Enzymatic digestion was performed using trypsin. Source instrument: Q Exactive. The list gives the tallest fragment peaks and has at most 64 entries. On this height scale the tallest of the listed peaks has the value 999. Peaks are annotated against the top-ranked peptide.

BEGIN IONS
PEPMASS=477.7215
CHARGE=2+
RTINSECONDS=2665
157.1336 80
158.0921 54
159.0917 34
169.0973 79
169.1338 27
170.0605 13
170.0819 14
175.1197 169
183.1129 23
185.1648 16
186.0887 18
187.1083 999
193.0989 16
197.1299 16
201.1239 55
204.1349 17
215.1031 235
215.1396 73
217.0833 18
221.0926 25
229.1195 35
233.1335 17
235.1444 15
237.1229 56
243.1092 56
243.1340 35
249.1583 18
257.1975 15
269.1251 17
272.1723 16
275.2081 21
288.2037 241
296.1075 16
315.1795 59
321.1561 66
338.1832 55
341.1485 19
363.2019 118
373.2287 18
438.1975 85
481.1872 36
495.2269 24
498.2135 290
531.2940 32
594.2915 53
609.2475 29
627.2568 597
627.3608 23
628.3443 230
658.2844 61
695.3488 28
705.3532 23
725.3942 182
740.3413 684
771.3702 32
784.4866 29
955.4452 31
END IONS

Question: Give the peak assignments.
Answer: 175.1197 -> y1 +R, 338.1832 -> y2 +Y, 498.2135 -> y3 +C(cam), 627.2568 -> y4 +E, 740.3413 -> y5 +I, 215.1031 -> b2 +DV, 158.0921 -> y1-NH3, 321.1561 -> y2-NH3, 481.1872 -> y3-NH3, 609.2475 -> y4-H2O, 187.1083 -> a2, 215.1396 -> int. IE-CO, 243.1340 -> int. IE

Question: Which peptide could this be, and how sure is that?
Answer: DVIEC(cam)YR (99%)

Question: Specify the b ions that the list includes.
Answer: b2.

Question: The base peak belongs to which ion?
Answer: Ion: a2. m/z: 187.1083. Corresponds to the first 2 residues (DV), charge 1+, minus CO.

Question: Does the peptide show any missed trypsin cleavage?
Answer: No, none.